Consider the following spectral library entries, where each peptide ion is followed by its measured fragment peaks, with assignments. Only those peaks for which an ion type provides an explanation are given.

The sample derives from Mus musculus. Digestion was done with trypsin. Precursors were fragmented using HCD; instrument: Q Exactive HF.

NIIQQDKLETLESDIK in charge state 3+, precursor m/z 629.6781
129.103 539 (y1-H2O); 130.087 229 (y1-NH3); 147.113 338 (y1); 200.140 999 (a2); 228.135 229 (b2)
260.197 349 (y2); 341.219 109 (b3); 462.256 85 (y4); 591.299 86 (y5); 805.432 131 (y7)
934.474 97 (y8); 1047.557 112 (y9)
Match probability: 99%